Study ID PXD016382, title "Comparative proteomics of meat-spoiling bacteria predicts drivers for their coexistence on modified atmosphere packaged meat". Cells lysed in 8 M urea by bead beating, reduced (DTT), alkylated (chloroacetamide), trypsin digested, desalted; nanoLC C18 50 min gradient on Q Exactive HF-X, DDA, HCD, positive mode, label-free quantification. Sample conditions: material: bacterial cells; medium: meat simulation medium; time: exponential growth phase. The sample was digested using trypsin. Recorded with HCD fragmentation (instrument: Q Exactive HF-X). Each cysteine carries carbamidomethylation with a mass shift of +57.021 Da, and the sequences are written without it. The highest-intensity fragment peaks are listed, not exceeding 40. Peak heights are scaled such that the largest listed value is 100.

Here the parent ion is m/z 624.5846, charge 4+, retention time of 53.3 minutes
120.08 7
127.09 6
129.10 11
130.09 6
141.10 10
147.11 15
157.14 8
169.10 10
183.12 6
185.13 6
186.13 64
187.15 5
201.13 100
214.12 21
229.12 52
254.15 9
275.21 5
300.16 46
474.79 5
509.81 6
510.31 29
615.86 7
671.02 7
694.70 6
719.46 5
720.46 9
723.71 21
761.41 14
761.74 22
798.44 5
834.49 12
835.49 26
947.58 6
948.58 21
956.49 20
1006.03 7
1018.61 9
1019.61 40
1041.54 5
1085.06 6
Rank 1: NVISAVSDDKDRPVVTDFFGSVK
Confidence in the match: 90%
Alternative assignments: none
Modified residues: none
Formula: C110H175N29O37
Calculated monoisotopic mass: 2494.2704 Da
Error: +15.6 ppm
Share of listed intensity explained: 35%
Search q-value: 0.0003
Observed mass: 2494.309 Da
Order taken from the database: N1-V2, S7-V15, T16-V22
What each peak is: 120.08: immonium F, 129.10: y1-H2O, 130.09: y1-NH3, 147.11: y1, 186.13: a2, 214.12: b2, 671.02: y18+++, 694.70: y19+++, 723.71: y20+++, 761.41: y21+++, 761.74: y21+++ 13C, 798.44: b15++, 956.49: y17++, 1006.03: y18++, 1041.54: y19++, 1085.06: y20++
Probable second peptide in the scan: DIALDMLSLKK, 2+, precursor 623.87. Ions: 229.12: b2, 275.21: y2, 300.16: b3, 719.46: y6, 834.49: y7, 1018.61: y9